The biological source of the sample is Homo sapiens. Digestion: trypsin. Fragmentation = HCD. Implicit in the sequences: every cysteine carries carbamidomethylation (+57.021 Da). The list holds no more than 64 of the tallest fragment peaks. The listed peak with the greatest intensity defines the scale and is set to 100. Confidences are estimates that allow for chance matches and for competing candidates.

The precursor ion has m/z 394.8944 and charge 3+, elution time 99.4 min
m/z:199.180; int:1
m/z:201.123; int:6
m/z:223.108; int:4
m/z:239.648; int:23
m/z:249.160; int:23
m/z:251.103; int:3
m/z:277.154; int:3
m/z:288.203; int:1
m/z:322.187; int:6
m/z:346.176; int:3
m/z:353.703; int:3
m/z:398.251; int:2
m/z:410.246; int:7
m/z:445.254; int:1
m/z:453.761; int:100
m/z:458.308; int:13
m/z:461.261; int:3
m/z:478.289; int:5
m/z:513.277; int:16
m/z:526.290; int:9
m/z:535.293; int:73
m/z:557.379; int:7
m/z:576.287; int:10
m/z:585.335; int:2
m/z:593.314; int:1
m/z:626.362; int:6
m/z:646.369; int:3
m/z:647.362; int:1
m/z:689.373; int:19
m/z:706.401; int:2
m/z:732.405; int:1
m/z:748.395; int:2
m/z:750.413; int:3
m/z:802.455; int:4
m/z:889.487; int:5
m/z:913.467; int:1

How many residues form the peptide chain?
The peptide has 9 residues.

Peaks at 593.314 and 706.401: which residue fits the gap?
Peak-to-peak difference 113.087; matches leucine or isoleucine (L/I), residue mass 113.084.

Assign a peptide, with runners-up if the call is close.
#1 LYSLLDRFR - confident, 99%

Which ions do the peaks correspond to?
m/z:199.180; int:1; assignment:?
m/z:201.123; int:6; assignment:SL internal
m/z:223.108; int:4; assignment:YS-CO internal
m/z:239.648; int:23; assignment:y3++
m/z:249.160; int:23; assignment:a2
m/z:251.103; int:3; assignment:YS internal
m/z:277.154; int:3; assignment:b2
m/z:288.203; int:1; assignment:?
m/z:322.187; int:6; assignment:y2
m/z:346.176; int:3; assignment:b3-H2O
m/z:353.703; int:3; assignment:y5++
m/z:398.251; int:2; assignment:?
m/z:410.246; int:7; assignment:y6++
m/z:445.254; int:1; assignment:?
m/z:453.761; int:100; assignment:y7++
m/z:458.308; int:13; assignment:?
m/z:461.261; int:3; assignment:y3-NH3
m/z:478.289; int:5; assignment:y3
m/z:513.277; int:16; assignment:?
m/z:526.290; int:9; assignment:y8-H2O++
m/z:535.293; int:73; assignment:y8++
m/z:557.379; int:7; assignment:?
m/z:576.287; int:10; assignment:y4-NH3
m/z:585.335; int:2; assignment:?
m/z:593.314; int:1; assignment:y4
m/z:626.362; int:6; assignment:?
m/z:646.369; int:3; assignment:?
m/z:647.362; int:1; assignment:?
m/z:689.373; int:19; assignment:y5-NH3
m/z:706.401; int:2; assignment:y5
m/z:732.405; int:1; assignment:?
m/z:748.395; int:2; assignment:?
m/z:750.413; int:3; assignment:?
m/z:802.455; int:4; assignment:y6-NH3
m/z:889.487; int:5; assignment:y7-NH3
m/z:913.467; int:1; assignment:?

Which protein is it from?
Huntingtin (HTT, P42858), residues 2055 to 2063.